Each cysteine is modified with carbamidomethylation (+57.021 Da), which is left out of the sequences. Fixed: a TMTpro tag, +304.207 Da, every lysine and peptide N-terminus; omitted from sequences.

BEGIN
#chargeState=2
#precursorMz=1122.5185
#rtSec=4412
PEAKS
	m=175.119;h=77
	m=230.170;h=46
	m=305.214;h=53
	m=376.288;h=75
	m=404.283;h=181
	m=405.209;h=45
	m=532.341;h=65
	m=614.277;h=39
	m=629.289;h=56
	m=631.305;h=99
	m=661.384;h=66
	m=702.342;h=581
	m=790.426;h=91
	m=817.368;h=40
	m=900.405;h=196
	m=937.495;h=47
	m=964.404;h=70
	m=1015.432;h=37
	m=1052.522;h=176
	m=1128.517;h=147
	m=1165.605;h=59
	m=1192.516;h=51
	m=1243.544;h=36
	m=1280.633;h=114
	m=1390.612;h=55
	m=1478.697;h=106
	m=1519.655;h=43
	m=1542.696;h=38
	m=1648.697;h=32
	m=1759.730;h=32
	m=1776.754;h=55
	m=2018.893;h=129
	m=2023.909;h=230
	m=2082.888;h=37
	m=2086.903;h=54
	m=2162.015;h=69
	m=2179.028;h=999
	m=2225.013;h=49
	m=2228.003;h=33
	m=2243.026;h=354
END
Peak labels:
175.119	y1
405.209	y3
631.305	y5
702.342	y6
817.368	y7
964.404	y8
1192.516	y10
404.283	b1
532.341	b2
661.384	b3
790.426	b4
937.495	b5
1052.522	b6
1165.605	b7
1280.633	b8
1542.696	b10
614.277	y5-NH3
900.405	y8-CH4SO
1015.432	y9-CH4SO
1128.517	y10-CH4SO
1243.544	y11-CH4SO
1390.612	y12-CH4SO
1519.655	y13-CH4SO
1648.697	y14-CH4SO
1776.754	y15-CH4SO
1478.697	b10-CH4SO
376.288	a1
305.214	tag ion
Best candidate: VQEEFDIDM(ox)DAPETER
Posterior probability: 0.99
Mods: oxidation on M9; Precursor error: -0.0 ppm; Share of listed intensity explained: 56%; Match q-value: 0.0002; Protein's organism: Rattus norvegicus; Neutral mass: 2243.022 Da; Stretches of unproven order: P12-E13, T14-E15

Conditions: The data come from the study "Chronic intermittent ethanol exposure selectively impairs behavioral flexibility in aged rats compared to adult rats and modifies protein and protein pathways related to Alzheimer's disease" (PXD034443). The material is from Rattus norvegicus. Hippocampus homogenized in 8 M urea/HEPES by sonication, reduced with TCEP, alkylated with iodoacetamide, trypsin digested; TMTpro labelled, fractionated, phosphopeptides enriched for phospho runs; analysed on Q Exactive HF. Proteins were cut into peptides with trypsin. The instrument was Q Exactive HF.